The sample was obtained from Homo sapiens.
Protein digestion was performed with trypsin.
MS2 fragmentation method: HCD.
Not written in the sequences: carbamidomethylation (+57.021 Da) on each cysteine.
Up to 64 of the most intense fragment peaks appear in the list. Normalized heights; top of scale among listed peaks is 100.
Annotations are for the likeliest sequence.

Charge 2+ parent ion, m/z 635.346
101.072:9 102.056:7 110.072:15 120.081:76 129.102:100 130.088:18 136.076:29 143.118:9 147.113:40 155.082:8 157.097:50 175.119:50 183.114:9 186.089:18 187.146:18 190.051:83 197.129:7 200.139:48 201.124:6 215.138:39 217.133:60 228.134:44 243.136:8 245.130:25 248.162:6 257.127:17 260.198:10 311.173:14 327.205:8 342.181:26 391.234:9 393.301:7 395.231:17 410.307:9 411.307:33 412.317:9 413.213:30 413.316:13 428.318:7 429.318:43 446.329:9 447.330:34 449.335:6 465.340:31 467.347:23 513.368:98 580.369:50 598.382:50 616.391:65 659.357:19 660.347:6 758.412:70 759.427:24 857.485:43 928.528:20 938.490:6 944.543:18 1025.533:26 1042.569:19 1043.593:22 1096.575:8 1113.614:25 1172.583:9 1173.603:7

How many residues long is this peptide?
Residues: 11.

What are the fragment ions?
101.072 immonium Q
102.056 immonium E
129.102 a1
157.097 b1
175.119 y1
200.139 a2
228.134 b2
257.127 internal ANA
327.205 internal VVQ
342.181 b3
413.213 b4
659.357 y5
758.412 y6
857.485 y7
928.528 y8
1025.533 y9-17
1042.569 y9
1096.575 y10-17
1113.614 y10

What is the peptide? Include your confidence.
[Carbamyl]-IANAVVQNLER (confidence 90%)

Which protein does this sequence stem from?
Serine/threonine-protein phosphatase 6 regulatory subunit 2 (PPP6R2, O75170), residues 483 to 493.

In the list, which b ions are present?
b1, b2, b3 and b4.

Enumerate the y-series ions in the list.
y1, y5, y6, y7, y8, y9 and y10.

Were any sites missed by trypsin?
No, none.